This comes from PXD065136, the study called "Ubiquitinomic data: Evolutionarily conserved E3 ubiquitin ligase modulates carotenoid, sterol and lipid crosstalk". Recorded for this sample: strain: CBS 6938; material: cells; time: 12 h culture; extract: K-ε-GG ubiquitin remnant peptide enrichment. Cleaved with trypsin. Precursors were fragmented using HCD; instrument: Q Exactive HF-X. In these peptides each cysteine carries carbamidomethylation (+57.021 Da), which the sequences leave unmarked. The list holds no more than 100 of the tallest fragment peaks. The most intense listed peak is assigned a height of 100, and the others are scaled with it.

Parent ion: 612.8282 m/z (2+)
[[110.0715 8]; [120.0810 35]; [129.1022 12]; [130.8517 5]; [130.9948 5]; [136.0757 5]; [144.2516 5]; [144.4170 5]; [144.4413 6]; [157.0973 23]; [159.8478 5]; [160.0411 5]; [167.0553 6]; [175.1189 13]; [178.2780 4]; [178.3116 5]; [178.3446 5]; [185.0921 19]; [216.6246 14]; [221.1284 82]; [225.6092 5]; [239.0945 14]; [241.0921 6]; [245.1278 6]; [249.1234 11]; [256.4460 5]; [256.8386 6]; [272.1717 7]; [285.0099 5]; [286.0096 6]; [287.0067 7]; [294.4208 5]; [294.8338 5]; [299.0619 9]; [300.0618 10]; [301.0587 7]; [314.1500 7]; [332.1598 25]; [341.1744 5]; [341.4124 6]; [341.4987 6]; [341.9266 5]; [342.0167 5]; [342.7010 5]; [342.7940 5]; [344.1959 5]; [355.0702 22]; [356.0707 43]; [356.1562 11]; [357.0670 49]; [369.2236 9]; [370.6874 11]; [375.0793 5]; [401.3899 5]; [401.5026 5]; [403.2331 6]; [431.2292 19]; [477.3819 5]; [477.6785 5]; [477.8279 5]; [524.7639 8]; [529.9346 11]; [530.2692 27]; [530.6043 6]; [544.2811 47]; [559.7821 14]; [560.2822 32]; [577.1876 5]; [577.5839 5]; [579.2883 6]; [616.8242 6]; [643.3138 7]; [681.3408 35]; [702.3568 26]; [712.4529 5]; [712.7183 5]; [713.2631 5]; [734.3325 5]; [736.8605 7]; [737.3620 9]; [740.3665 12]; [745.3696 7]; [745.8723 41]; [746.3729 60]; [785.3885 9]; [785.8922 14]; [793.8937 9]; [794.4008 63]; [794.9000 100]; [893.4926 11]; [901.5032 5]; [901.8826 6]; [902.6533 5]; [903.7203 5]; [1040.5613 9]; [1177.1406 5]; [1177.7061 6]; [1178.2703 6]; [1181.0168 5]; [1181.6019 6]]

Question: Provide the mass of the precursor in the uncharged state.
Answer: 1223.642 Da; that is (m/z − 1.00728) times 2.

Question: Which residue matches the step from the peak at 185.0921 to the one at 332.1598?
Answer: The gap amounts to 147.0677; the matching residue is phenylalanine (F) at residue mass 147.0684.

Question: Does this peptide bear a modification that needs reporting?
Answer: Nope.

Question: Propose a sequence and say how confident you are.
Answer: SPFVIHPGTNR
Assignment confidence: 99%

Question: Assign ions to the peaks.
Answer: 175.12 -> y1+ +R; 544.28 -> y5+; 681.34 -> y6+ +H; 341.17 -> y6++; 893.49 -> y8+ +VI; 1040.56 -> y9+ +F; 185.09 -> b2+ +SP; 332.16 -> b3+ +F; 431.23 -> b4+ +V; 314.15 -> b3-H2O+; 157.10 -> a2+; 403.23 -> a4+; 110.07 -> imm H; 120.08 -> imm F

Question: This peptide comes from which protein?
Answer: DNA primase (A0A0F7SXH1), residues 333 to 343.